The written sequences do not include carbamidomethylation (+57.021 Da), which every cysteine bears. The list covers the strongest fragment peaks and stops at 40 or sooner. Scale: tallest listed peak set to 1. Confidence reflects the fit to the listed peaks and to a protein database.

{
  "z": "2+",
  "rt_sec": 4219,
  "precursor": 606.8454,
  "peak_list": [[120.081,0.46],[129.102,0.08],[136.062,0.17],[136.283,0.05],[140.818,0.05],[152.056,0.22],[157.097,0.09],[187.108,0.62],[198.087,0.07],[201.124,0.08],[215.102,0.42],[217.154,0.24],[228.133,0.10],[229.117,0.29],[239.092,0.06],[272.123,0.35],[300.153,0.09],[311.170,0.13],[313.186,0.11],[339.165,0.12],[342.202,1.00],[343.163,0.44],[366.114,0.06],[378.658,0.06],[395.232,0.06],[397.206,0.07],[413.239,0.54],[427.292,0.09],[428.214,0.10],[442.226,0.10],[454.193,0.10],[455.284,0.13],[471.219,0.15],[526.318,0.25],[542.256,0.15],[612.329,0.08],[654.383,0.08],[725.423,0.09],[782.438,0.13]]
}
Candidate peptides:
1) LDLLAQAGVDVV (very high, 99%)
Elemental formula: C54H93N13O18
Explained intensity: 47%
Bonds covered: 8 of 11
From protein: Inosine-5'-monophosphate dehydrogenase 2 (IMPDH2, P12268)
Neutral mass: 1211.676 Da
Specificity: one end was not made by the enzyme
Matched peaks:
b3	342.202
y4-H2O	413.239
int GVD	272.123
b2	229.117
b5	526.318
y2	217.154
b8	782.438
b4	455.284
int LAQ	313.186
int AGV	228.133
b7	725.423
a4	427.292
b6	654.383
a2	201.124

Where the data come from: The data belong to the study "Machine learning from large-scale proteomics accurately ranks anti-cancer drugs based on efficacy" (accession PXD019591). The sample comes from Homo sapiens. The sample: material: cancer cell line. For digestion, trypsin was used. The instrument was Q Exactive Plus.